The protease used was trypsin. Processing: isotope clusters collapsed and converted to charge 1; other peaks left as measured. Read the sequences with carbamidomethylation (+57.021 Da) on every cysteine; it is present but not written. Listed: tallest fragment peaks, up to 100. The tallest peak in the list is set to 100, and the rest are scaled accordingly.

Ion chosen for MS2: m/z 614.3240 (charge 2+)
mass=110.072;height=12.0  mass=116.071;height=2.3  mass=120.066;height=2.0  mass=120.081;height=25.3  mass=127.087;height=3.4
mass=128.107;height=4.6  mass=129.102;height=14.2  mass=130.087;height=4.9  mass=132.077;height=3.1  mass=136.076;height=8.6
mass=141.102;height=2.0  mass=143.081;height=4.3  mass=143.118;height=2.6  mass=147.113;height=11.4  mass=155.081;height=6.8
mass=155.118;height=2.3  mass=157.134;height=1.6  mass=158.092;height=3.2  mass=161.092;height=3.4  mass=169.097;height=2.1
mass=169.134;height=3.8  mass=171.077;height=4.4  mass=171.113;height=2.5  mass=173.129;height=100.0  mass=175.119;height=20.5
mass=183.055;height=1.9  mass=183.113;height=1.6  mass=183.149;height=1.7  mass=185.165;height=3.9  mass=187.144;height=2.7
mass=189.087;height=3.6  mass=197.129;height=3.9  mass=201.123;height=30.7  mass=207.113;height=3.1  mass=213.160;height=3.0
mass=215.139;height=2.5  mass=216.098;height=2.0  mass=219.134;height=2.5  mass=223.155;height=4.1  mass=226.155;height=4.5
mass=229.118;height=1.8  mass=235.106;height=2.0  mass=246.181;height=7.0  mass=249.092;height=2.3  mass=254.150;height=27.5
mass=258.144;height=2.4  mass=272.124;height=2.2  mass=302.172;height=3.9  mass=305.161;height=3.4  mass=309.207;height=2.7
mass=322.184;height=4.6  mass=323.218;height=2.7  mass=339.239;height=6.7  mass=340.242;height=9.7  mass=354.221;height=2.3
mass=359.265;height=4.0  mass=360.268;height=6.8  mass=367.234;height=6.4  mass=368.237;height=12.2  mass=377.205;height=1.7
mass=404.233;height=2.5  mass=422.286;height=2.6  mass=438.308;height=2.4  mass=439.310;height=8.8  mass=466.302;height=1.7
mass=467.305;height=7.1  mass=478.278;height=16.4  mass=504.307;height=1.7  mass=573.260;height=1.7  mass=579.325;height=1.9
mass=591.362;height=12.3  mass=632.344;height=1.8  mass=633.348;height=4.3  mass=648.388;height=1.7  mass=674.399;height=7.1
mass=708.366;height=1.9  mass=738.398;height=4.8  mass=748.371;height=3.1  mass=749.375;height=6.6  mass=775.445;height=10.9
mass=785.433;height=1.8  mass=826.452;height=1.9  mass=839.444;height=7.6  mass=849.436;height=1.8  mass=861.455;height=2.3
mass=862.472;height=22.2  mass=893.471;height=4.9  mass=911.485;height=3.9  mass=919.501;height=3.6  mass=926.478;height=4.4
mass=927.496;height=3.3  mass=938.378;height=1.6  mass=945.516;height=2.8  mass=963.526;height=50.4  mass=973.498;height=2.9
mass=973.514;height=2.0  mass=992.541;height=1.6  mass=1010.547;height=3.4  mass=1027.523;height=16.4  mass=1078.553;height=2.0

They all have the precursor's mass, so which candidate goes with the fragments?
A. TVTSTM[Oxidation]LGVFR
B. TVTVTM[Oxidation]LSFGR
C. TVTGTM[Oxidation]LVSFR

Option: A; peptide: TVTSTM[Oxidation]LGVFR.

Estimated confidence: almost certain
Peak identities: 175.12 = y1, 322.18 = y2, 478.28 = y4, 591.36 = y5, 738.40 = y6, 839.44 = y7, 926.48 = y8, 1027.52 = y9, 201.12 = b2, 302.17 = b3, 158.09 = y1-NH3, 305.16 = y2-NH3, 404.23 = y3-NH3, 674.40 = y6-CH4SO, 775.45 = y7-CH4SO, 963.53 = y9-CH4SO, 183.11 = b2-H2O, 173.13 = a2, 120.08 = imm(F)